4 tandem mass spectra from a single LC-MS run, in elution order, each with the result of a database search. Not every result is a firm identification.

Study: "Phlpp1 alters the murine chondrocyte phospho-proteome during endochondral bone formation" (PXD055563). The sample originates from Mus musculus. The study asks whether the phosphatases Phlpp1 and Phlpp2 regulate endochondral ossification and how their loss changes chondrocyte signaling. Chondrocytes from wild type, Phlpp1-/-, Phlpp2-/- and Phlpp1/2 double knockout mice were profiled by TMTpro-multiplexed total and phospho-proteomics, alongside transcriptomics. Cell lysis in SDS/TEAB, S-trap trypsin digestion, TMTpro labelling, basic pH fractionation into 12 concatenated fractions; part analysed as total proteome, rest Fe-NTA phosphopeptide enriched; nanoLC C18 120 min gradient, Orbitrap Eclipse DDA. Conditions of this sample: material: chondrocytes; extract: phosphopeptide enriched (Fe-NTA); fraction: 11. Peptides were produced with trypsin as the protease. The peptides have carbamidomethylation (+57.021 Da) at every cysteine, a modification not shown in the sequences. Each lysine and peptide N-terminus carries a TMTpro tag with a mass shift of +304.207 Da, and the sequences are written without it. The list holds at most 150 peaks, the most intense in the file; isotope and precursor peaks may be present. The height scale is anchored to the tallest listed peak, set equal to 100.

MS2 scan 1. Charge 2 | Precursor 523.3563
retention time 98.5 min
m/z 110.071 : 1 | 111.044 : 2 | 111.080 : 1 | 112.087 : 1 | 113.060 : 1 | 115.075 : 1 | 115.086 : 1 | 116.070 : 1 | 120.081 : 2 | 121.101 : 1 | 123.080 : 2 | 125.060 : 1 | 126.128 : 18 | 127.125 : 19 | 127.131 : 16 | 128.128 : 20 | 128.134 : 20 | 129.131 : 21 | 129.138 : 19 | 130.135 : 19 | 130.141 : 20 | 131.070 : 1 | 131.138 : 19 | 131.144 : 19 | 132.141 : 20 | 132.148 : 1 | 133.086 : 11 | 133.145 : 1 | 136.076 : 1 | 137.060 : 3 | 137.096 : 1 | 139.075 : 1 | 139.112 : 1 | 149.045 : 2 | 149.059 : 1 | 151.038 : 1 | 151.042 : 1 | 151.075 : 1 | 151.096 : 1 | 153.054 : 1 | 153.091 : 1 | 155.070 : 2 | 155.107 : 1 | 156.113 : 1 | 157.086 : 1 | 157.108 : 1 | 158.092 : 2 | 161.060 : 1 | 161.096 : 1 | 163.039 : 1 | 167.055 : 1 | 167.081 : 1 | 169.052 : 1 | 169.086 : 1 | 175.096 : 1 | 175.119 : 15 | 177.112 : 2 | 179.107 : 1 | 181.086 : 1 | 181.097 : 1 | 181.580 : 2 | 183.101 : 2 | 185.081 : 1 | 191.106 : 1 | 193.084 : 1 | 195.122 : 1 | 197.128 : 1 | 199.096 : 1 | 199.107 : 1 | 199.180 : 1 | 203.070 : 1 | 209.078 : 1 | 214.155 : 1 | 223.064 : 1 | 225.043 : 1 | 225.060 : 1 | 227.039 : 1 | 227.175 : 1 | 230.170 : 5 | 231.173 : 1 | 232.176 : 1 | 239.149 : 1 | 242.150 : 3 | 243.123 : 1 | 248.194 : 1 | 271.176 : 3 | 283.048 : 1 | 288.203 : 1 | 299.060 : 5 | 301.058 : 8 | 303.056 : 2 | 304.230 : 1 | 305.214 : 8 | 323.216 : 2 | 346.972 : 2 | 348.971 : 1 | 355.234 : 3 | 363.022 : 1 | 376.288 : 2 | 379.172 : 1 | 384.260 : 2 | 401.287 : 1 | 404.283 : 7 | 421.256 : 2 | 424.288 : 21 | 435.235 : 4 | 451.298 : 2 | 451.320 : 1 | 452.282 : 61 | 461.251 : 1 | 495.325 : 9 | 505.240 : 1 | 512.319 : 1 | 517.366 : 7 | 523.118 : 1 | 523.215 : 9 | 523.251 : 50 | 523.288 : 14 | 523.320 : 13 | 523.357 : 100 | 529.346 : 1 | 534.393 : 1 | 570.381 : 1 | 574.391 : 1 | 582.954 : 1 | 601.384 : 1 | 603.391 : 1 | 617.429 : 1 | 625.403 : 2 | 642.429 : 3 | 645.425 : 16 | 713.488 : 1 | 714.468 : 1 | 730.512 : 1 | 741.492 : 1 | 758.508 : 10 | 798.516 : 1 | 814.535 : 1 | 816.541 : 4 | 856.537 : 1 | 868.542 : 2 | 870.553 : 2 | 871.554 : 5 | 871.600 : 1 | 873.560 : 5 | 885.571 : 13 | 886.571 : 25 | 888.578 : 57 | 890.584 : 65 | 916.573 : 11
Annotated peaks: 175.119 = y1 | 288.203 = y2 | 401.287 = y3 | 529.346 = y5 | 642.429 = y6 | 404.283 = b1 | 517.366 = b2 | 645.425 = b4 | 758.508 = b5 | 871.600 = b6 | 157.108 = y1-H2O | 158.092 = y1-NH3 | 271.176 = y2-NH3 | 384.260 = y3-NH3 | 512.319 = y5-NH3 | 625.403 = y6-NH3 | 376.288 = a1 | 617.429 = a4 | 730.512 = a5 | 523.357 = precursor++ | 112.087 = imm(R-NH3) | 305.214 = intact tag | 126.128 = tag reporter | 127.125 = tag reporter | 127.131 = tag reporter | 128.128 = tag reporter | 128.134 = tag reporter | 129.131 = tag reporter | 129.138 = tag reporter | 130.135 = tag reporter | 130.141 = tag reporter | 131.138 = tag reporter | 131.144 = tag reporter | 132.141 = tag reporter | 132.148 = tag reporter | 133.145 = tag reporter
Candidates, best first:
1. VLAGLIR, 98%
PTMs: only the fixed ones | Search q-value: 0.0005 | Observed mass: 1044.698 Da | Residues whose order the peaks leave open: A3-G4

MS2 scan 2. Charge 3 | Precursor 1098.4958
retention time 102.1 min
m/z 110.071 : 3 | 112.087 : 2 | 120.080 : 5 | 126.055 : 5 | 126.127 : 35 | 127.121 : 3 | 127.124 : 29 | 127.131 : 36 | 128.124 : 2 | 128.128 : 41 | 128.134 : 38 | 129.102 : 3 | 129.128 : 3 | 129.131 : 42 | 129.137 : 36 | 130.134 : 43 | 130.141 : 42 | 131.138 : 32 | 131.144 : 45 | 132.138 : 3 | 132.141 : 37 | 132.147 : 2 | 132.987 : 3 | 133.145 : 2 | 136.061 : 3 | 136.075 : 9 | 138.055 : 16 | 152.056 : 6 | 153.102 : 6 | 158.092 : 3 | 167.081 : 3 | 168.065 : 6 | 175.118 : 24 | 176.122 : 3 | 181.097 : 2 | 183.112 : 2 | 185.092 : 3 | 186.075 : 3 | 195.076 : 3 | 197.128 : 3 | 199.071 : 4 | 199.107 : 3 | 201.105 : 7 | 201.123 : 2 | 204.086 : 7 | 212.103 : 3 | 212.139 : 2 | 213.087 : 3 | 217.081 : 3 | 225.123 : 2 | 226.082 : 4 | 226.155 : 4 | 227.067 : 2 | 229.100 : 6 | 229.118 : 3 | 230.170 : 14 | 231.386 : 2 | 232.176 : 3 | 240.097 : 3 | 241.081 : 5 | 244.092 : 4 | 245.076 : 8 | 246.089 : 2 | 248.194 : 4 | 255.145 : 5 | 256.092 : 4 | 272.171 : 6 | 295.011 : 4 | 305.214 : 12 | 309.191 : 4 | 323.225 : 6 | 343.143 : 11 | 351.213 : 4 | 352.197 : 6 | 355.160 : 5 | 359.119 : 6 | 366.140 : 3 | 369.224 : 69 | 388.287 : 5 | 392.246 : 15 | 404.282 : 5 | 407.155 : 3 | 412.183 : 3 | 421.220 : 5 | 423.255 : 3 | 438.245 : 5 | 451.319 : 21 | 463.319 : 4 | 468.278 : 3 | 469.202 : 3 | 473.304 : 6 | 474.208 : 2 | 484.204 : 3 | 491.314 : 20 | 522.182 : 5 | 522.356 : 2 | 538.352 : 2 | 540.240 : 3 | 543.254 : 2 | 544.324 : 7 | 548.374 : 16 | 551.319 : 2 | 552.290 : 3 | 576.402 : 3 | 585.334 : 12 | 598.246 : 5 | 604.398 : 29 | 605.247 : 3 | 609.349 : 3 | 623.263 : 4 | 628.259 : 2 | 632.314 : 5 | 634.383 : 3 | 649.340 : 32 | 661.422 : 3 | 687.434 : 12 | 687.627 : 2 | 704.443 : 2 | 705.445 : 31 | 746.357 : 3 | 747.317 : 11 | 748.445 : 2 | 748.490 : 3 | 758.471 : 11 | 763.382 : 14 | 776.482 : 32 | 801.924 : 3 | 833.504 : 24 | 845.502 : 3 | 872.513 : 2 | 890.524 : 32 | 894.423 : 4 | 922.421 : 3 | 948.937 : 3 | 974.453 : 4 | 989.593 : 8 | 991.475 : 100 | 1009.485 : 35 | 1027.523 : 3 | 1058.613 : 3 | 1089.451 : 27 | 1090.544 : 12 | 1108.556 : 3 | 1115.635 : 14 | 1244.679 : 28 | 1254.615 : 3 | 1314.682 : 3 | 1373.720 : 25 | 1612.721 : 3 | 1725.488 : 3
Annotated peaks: 175.118 = y1 | 272.171 = y2 | 369.224 = y3 | 747.317 = y6 | 1089.451 = y9 | 392.246 = b1 | 491.314 = b2 | 604.398 = b3 | 705.445 = b4 | 776.482 = b5 | 833.504 = b6 | 890.524 = b7 | 989.593 = b8 | 158.092 = y1-NH3 | 255.145 = y2-NH3 | 351.213 = y3-H2O | 352.197 = y3-NH3 | 438.245 = y4-H3PO4 | 552.290 = y5-H3PO4 | 649.340 = y6-H3PO4 | 763.382 = y7-H3PO4 | 894.423 = y8-H3PO4 | 991.475 = y9-H3PO4 | 1090.544 = y10-H3PO4 | 473.304 = b2-H2O | 687.434 = b4-H2O | 758.471 = b5-H2O | 872.513 = b7-H2O | 1058.613 = b9-H3PO4 | 1115.635 = b10-H3PO4 | 1244.679 = b11-H3PO4 | 1373.720 = b12-H3PO4 | 463.319 = a2 | 576.402 = a3 | 748.490 = a5 | 197.128 = VP internal | 201.105 = PM-CO internal | 201.123 = LD-CO internal | 212.103 = NP internal | 217.081 = DE-CO internal | 226.082 = EN-H2O internal | 227.067 = DE-H2O internal | 229.100 = PM internal | 229.118 = LD internal | 244.092 = EN internal | 245.076 = DE internal | 246.089 = MN internal | 343.143 = PMN internal | 359.119 = DEN internal | 407.155 = ENY internal | 522.182 = DENY internal | 112.087 = imm(R-NH3) | 136.075 = imm(Y) | 305.214 = intact tag | 126.127 = tag reporter | 127.121 = tag reporter | 127.124 = tag reporter | 127.131 = tag reporter | 128.124 = tag reporter | 128.128 = tag reporter | 128.134 = tag reporter | 129.128 = tag reporter | 129.131 = tag reporter | 129.137 = tag reporter | 130.134 = tag reporter | 130.141 = tag reporter | 131.138 = tag reporter | 131.144 = tag reporter | 132.138 = tag reporter | 132.141 = tag reporter | 132.147 = tag reporter | 133.145 = tag reporter | 176.122 = y1 iso1
Candidates, best first:
1. SVLTAGGVS[+79.9663]GEELDENYVPMNPNS[+79.9663]PPR, 98%
PTMs: phosphorylation on S9 and phosphorylation on S24 | Observed mass: 3292.466 Da | Residues whose order the peaks leave open: S9-V18, P19-N21, P22-S24

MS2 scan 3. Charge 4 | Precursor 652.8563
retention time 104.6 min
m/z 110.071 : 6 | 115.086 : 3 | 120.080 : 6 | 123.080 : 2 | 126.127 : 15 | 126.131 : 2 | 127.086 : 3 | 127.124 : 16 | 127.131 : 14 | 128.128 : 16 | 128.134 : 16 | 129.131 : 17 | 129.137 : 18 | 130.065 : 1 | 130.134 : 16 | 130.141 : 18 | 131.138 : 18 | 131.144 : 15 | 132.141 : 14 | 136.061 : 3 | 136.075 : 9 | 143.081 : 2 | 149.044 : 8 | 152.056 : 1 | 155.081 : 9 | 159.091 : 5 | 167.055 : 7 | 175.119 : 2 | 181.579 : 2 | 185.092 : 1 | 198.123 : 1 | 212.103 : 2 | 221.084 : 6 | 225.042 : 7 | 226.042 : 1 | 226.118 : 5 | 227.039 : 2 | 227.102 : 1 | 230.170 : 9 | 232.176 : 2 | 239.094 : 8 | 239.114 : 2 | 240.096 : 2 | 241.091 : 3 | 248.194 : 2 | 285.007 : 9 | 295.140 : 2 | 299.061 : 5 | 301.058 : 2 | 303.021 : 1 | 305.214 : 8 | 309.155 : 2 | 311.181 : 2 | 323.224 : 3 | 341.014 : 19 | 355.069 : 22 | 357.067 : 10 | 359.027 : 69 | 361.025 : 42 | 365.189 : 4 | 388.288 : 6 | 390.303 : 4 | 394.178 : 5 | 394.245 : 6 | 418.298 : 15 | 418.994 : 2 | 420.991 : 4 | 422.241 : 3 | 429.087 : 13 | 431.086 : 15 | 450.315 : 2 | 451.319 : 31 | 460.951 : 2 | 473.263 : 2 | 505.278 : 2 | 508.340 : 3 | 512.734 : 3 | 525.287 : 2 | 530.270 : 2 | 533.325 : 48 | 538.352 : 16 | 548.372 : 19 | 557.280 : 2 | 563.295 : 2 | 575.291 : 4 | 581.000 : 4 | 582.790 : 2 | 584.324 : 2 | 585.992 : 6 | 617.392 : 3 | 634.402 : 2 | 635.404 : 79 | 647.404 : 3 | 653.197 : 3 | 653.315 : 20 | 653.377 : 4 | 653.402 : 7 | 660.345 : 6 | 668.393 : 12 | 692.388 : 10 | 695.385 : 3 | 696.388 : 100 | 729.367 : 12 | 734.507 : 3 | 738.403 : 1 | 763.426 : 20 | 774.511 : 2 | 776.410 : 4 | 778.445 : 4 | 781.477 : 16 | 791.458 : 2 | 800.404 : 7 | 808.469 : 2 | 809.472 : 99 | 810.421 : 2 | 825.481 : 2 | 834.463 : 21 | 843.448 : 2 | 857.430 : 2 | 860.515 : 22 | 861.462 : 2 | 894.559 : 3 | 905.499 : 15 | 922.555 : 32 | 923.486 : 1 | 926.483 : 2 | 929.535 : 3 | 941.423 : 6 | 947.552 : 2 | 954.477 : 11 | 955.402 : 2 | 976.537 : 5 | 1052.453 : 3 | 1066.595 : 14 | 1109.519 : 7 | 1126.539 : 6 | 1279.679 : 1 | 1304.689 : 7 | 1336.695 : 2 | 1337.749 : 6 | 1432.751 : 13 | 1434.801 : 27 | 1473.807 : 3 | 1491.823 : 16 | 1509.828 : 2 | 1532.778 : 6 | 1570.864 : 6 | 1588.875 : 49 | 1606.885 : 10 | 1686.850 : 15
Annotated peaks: 451.319 = y1 | 538.352 = y2 | 635.404 = y3 | 860.515 = y5 | 582.790 = y7++ | 1532.778 = y11 | 1686.850 = y13 | 418.298 = b1 | 533.325 = b2 | 696.388 = b3 | 809.472 = b4 | 922.555 = b5 | 791.458 = b12++ | 617.392 = y3-H2O | 929.535 = y6-H3PO4 | 1066.595 = y7-H3PO4 | 584.324 = y8-H3PO4++ | 1337.749 = y10-H3PO4 | 1434.801 = y11-H3PO4 | 1491.823 = y12-H3PO4 | 1588.875 = y13-H3PO4 | 390.303 = a1 | 668.393 = a3 | 781.477 = a4 | 894.559 = a5 | 127.086 = PG-CO internal | 155.081 = PG internal | 185.092 = PS internal | 198.123 = PQ-CO internal | 212.103 = GPG internal | 226.118 = PQ internal | 239.114 = TH internal | 309.155 = PGPG internal | 422.241 = PGPGL internal | 110.071 = imm(H) | 136.075 = imm(Y) | 305.214 = intact tag | 126.127 = tag reporter | 126.131 = tag reporter | 127.124 = tag reporter | 127.131 = tag reporter | 128.128 = tag reporter | 128.134 = tag reporter | 129.131 = tag reporter | 129.137 = tag reporter | 130.134 = tag reporter | 130.141 = tag reporter | 131.138 = tag reporter | 131.144 = tag reporter | 132.141 = tag reporter
Candidates, best first:
1. IDYLLPGPGLTHS[+79.9663]PQPSK, 99%
PTMs: phosphorylation on S13 | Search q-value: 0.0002 | Observed mass: 2607.396 Da | Residues whose order the peaks leave open: P6-G7, P8-T11, P14-Q15

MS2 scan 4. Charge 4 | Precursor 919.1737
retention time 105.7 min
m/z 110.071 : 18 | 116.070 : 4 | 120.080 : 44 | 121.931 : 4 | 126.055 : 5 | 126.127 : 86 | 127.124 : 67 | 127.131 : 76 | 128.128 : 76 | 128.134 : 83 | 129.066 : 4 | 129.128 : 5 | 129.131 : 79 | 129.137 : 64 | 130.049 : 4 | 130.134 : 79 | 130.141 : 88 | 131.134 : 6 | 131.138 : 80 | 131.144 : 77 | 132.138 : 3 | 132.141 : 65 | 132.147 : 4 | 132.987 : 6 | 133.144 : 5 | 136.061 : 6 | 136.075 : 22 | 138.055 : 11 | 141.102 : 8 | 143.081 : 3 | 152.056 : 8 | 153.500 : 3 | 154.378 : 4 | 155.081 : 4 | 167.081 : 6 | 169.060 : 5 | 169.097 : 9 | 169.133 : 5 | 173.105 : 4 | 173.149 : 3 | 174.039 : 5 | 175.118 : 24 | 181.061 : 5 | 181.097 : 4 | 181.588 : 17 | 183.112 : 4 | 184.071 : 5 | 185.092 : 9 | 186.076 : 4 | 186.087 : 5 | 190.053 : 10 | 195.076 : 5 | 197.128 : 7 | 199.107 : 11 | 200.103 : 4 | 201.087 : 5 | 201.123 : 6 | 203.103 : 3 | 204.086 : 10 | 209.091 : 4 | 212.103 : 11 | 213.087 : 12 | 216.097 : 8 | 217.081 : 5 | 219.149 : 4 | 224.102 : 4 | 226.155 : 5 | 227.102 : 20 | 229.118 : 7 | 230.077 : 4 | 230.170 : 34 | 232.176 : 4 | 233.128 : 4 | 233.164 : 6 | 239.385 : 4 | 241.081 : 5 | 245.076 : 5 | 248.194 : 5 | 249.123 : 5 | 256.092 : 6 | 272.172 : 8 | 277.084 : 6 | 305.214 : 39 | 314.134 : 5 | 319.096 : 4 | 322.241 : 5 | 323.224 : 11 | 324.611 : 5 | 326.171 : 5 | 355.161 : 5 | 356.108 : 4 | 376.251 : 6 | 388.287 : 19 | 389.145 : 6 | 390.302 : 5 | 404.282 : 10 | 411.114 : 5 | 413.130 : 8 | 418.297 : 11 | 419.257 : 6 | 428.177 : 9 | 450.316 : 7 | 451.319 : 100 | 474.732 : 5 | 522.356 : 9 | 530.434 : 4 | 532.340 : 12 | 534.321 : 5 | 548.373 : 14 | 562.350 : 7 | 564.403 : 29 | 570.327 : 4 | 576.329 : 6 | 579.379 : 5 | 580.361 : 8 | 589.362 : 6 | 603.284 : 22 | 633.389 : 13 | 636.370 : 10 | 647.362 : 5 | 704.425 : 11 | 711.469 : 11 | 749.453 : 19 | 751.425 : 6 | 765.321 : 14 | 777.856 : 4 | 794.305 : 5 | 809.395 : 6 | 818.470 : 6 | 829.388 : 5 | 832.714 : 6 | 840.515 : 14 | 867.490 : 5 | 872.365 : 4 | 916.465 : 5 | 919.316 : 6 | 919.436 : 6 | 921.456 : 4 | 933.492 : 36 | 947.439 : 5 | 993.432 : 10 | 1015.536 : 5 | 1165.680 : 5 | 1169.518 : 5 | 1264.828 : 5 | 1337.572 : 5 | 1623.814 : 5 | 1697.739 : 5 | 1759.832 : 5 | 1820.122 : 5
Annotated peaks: 451.319 = y1 | 564.403 = y2 | 711.469 = y3 | 840.515 = y4 | 1165.680 = y7 | 419.257 = b1 | 532.340 = b2 | 633.389 = b3 | 704.425 = b4 | 818.470 = b5 | 933.492 = b6 | 916.465 = b6-NH3 | 326.171 = PEV internal | 120.080 = imm(F) | 136.075 = imm(Y) | 305.214 = intact tag | 126.127 = tag reporter | 127.124 = tag reporter | 127.131 = tag reporter | 128.128 = tag reporter | 128.134 = tag reporter | 129.128 = tag reporter | 129.131 = tag reporter | 129.137 = tag reporter | 130.134 = tag reporter | 130.141 = tag reporter | 131.134 = tag reporter | 131.138 = tag reporter | 131.144 = tag reporter | 132.138 = tag reporter | 132.141 = tag reporter | 132.147 = tag reporter | 133.144 = tag reporter
Candidates, best first:
1. NLTANDPS[+79.9663]QDYVASDCEEDPEVEFLK, 40%
2. NLTANDPSQDYVAS[+79.9663]DCEEDPEVEFLK, 35%
3. NLTANDPSQDY[+79.9663]VASDCEEDPEVEFLK, 15%
The site of the modification is ambiguous.
Observed mass: 3672.666 Da